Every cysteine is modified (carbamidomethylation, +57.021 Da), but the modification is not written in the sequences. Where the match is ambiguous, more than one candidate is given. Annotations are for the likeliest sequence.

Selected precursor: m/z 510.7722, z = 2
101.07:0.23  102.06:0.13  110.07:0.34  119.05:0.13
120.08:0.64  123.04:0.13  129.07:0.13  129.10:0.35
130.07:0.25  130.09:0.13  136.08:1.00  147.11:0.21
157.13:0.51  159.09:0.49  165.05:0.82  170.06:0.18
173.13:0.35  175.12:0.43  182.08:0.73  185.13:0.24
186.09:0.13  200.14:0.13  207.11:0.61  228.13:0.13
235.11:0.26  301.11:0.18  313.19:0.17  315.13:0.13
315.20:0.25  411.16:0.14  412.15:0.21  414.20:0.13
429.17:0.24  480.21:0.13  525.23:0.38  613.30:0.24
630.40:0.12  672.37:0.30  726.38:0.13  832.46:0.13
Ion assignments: y1 = 182.08 | b2 = 185.13 | b3 = 313.19 | b6 = 613.30 | b7 = 726.38 | a2 = 157.13 | int. GEN = 301.11 | int. QGE = 315.13 | int. GENI = 414.20 | int. QGEN = 429.17 | imm(Q) = 101.07 | imm(E) = 102.06 | imm(Y) = 136.08
Match: AIQGENIIY
Assignment confidence: firm
Modified residues: none
Elemental formula: C46H73N11O15
Error: +1.1 ppm
Explained intensity: 35%
Backbone bonds with an ion: 5 of 8
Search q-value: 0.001
Observed mass: 1019.530 Da
Specificity: one end was not made by the enzyme
Order not shown by the fragments: A1-I2, G4-N6

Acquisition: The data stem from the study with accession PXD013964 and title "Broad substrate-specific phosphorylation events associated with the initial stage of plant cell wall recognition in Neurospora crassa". The sample was taken from Neurospora crassa. Experimental condition: strain: FGSC 2489; genotype: wild type; medium: Vogel's salts, pre-grown on 2% sucrose; treatment: cellobiose; dose: 0.5%; time: 2 minute. The digestion used trypsin. Spectrometer: Q Exactive.